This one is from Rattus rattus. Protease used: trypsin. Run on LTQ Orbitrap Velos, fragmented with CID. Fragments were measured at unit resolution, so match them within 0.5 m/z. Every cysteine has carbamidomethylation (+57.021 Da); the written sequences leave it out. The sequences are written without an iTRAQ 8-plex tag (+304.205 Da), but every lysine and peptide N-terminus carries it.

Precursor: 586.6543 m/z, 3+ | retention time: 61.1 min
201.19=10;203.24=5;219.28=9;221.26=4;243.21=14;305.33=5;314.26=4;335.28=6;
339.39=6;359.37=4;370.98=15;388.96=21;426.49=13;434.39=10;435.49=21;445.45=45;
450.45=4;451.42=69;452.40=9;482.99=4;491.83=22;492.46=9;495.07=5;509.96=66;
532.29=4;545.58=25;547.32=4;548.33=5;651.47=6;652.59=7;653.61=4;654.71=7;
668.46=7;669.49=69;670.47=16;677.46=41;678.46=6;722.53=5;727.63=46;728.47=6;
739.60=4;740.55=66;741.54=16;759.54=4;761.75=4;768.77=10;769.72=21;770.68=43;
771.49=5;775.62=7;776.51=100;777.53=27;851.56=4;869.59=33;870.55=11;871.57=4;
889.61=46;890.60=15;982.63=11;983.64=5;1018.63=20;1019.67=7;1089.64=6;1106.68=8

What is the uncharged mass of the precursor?
Take the m/z, subtract 1.00728, multiply what remains by 3, and you get 1756.941 Da.

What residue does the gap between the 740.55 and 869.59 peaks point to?
A gap of 129.04 fits glutamate (E), residue mass 129.04.

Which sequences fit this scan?
- ENEVLEAW[+31.9898]K: 90%

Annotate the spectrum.
b4 (776.51), y1 (451.42), y2 (669.49), y3 (740.55), b6^2+ (509.96), b5 (889.61), b5^2+ (445.45), b3 (677.46), y4 (869.59), b4 M+1 (777.53), b7^2+ (545.58), y5^2+ (491.83), y4^2+ (435.49), b4^2+ (388.96), b6 (1018.63), y2 M+1 (670.47), y3 M+1 (741.54), b5 M+1 (890.60), y3^2+ (370.98), y4-18^2+ (426.49), y4 M+1 (870.55), y5 (982.63), b1 (434.39), y1 M+1 (452.40), b6 M+1 (1019.67), b3 M+1 (678.46), y2-18 (651.47), b7 (1089.64), y2^2+ (335.28), b2 (548.33), y5 M+1 (983.64), y3-18 (722.53), y4-18 (851.56), y5-18^2+ (482.99)

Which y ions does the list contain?
y1, y2, y3, y4 and y5.

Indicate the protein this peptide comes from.
Spectrin beta chain (Sptbn1, A6JQC5, Rattus norvegicus), residues 1886 to 1894; number of other genes with the same peptide: 1.

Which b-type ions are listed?
b1, b2, b3, b4, b5, b6 and b7.

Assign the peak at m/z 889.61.
Peak at m/z 889.61, assigned b5: the first 5 residues (ENEVL), charge 1+.